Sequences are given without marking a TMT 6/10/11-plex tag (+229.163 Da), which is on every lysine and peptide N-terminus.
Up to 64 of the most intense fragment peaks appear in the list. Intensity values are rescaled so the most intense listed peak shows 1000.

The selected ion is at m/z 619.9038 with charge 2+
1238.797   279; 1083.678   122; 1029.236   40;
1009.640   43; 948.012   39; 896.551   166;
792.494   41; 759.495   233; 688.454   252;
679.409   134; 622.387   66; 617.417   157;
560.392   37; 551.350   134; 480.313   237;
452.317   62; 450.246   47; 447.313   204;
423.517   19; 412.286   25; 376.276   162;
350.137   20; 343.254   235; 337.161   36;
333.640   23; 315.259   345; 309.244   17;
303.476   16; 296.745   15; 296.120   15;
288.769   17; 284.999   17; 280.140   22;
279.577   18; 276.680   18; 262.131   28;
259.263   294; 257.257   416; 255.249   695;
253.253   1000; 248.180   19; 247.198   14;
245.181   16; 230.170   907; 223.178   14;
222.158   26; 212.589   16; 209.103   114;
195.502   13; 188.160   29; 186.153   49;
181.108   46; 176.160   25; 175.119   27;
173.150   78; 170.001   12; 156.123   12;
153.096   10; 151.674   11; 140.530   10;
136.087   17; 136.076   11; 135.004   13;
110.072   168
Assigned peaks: y_1 +K 376.28; y_2 +A 447.31; y_3 +I 560.39; y_4 +G 617.42; y_5 +A 688.45; y_6 +A 759.50; y_7 +H 896.55; b_1 +I 343.25; b_2 +H 480.31; b_3 +A 551.35; b_4 +A 622.39; b_5 +G 679.41; b_6 +I 792.49; a_1 315.26; a_2 452.32; p 1238.80; internal-HAA 280.14; internal-HAAG 337.16; imm. H 110.07; cleaved tag 230.17
Best candidate: IHAAGIAK
ID confidence: almost certain, 99%
Next best: nothing close
Mods: only the fixed ones | Formula: C51[13C]8H101N13[15N]2O13 | Calculated mass: 1237.7912 Da | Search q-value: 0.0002 | Measured neutral mass: 1237.793 Da

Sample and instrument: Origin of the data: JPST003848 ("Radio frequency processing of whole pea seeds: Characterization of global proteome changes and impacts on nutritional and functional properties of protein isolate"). Material from Lathyrus oleraceus subsp. oleraceus was analysed. Conditions of this sample: material: seed protein isolate. Protease for the digest: trypsin. Data acquired on Q Exactive.